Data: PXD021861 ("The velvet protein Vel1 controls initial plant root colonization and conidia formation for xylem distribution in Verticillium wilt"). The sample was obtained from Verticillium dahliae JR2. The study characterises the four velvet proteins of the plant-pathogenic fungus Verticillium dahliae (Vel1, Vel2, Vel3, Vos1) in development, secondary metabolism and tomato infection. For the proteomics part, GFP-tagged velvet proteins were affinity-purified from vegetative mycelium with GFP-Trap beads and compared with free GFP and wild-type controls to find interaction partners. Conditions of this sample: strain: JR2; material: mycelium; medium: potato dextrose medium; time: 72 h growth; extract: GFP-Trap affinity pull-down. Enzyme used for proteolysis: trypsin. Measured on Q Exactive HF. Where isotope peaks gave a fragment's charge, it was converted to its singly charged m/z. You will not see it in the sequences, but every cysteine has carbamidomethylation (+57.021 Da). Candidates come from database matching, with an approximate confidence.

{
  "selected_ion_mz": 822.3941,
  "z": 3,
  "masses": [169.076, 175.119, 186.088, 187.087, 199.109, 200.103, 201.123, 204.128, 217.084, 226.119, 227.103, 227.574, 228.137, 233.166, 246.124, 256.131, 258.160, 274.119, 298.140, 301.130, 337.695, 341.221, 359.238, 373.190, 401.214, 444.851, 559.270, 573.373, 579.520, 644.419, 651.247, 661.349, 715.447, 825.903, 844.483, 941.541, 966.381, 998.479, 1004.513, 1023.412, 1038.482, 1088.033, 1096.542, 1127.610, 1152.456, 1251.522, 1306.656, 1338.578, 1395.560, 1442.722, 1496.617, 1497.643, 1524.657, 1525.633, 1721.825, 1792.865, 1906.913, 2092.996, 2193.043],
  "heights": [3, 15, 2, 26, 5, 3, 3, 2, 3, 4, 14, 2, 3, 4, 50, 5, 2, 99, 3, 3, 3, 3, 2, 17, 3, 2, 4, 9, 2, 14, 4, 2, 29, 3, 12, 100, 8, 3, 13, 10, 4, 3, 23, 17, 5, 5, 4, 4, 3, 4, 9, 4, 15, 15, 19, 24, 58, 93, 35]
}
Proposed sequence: SWVWNAAADVSEGEPEAATLAIR plus a sodium ion in place of a proton (+21.982 Da), site not determined, 0.90
Neutral mass: 2464.160 Da
Ions assigned: 175.119 -> y1, 186.088 -> internal NA, 199.109 -> internal EP-CO, 217.084 -> internal SE, 227.103 -> internal EP, 246.124 -> a2, 274.119 -> b2, 298.140 -> internal PEA, 301.130 -> internal WN, 359.238 -> y3, 373.190 -> b3, 559.270 -> b4, 573.373 -> y5, 644.419 -> y6, 715.447 -> y7, 825.903 -> y16++, 844.483 -> y8, 941.541 -> y9, 1023.412 -> b9, 1038.482 -> y20-NH3++, 1088.033 -> y21-NH3++, 1096.542 -> y21++, 1127.610 -> y11, 1338.578 -> b12, 1442.722 -> y14, 1524.657 -> b14, 1721.825 -> y17, 1792.865 -> y18, 1906.913 -> y19, 2092.996 -> y20